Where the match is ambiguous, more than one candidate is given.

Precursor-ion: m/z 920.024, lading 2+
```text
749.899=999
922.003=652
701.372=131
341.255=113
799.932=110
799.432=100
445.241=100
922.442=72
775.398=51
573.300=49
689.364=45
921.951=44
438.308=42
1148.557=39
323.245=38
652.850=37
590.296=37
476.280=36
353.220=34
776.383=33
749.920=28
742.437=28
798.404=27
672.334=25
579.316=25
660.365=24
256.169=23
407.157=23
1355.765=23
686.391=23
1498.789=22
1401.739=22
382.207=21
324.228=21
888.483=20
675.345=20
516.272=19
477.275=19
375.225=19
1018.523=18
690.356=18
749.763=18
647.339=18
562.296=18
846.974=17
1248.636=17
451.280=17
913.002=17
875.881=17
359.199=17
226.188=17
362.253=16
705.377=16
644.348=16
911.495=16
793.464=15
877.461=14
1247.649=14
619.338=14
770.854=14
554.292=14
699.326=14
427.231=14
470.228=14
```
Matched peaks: {"y3 +LDK": 375.23, "y6 +TQT": 705.38, "y11 2+": 652.85, "y12 +P": 1401.74, "y12 2+": 701.37, "y13 +P": 1498.79, "y13 2+": 749.90, "y14 2+ +V": 799.43, "b3 +LKV": 341.26, "b4 +P": 438.31, "b15 2+": 846.97, "b3-H2O": 323.25, "b3-NH3": 324.23, "y14 2+ isotope": 799.93}
Best candidate: LKVPPPINQFTQTLDK 0.99
Modifications: none
Formula: C85H139N21O24
Intensity explained: 47%
Order not shown by the fragments: L1-K2, P6-F10, T11-T13, L14-D15

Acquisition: The sample is from Adineta vaga. For digestion, trypsin was used. Acquired on timsTOF Pro.